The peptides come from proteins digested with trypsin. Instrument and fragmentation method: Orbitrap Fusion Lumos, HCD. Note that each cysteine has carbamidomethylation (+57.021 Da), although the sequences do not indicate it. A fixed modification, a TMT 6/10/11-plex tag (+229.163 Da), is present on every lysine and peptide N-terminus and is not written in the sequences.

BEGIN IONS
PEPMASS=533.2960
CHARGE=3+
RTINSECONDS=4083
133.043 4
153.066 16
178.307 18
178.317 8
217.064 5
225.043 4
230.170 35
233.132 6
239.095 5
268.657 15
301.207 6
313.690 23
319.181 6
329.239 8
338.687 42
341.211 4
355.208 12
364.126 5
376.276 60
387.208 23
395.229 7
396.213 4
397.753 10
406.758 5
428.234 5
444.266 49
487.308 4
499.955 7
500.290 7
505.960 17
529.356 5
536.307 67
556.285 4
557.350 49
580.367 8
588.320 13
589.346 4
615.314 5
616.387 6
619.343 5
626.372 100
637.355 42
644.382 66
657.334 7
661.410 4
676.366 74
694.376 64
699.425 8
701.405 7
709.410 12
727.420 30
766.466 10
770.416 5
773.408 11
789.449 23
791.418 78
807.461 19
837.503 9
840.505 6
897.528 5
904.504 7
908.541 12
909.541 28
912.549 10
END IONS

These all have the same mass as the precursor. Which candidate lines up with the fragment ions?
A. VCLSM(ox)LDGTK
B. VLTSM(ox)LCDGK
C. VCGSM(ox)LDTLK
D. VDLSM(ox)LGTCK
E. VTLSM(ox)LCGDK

VDLSM(ox)LGTCK, option D.

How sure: 0.99
Peak labels: 133.043 [imm(C(cam))]; 230.170 [cleaved tag]; 268.657 [y(2)++]; 319.181 [y(3)++]; 329.239 [b(1)]; 338.687 [y(4)-H2O++]; 376.276 [y(1)]; 395.229 [y(5)-H2O++]; 444.266 [b(2)]; 529.356 [a(3)]; 536.307 [y(2)]; 557.350 [b(3)]; 616.387 [a(4)]; 619.343 [y(3)-H2O]; 626.372 [b(4)-H2O]; 637.355 [y(3)]; 644.382 [b(4)]; 676.366 [y(4)-H2O]; 694.376 [y(4)]; 727.420 [b(5)-CH4SO]; 773.408 [b(5)-H2O]; 789.449 [y(5)-H2O]; 791.418 [b(5)]; 807.461 [y(5)]; 840.505 [b(6)-CH4SO]; 897.528 [b(7)-CH4SO]; 904.504 [b(6)]